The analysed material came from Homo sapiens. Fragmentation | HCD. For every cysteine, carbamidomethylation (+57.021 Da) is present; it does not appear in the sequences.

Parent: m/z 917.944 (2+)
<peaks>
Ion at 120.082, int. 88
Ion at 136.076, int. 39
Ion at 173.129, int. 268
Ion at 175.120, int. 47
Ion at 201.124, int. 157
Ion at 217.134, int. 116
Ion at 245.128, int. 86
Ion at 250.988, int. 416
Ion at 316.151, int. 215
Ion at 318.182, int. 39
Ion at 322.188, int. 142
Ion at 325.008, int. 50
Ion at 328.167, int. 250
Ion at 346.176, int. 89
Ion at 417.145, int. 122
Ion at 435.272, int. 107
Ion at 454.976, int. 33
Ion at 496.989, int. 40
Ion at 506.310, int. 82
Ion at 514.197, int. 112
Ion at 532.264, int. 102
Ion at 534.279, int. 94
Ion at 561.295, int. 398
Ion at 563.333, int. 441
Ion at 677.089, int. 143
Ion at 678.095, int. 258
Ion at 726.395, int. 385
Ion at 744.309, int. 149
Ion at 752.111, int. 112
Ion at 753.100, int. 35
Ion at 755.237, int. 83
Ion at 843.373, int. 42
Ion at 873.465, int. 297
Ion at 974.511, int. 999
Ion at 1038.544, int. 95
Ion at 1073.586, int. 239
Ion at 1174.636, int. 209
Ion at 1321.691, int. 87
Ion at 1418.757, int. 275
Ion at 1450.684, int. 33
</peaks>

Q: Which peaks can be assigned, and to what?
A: 974.511 y8 | 563.333 y5 | 726.395 y6 | 873.465 y7 | 1418.757 y12 | 173.129 internal TV-CO | 328.167 internal PFT-H2O | 1073.586 y9 | 1174.636 y10 | 201.124 internal TV | 744.309 b6-H2O | 322.188 y2 | 417.145 b3 | 217.134 internal PF-CO | 514.197 b4 | 435.272 y3 | 346.176 internal PFT | 120.082 imm. F | 1321.691 y11 | 245.128 internal PF | 506.310 y4 | 175.120 y1 | 843.373 b7-H2O | 136.076 imm. Y

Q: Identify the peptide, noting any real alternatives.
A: [Acetyl]-VDCPFTVTFYGALFR
Confidence: secure, 99%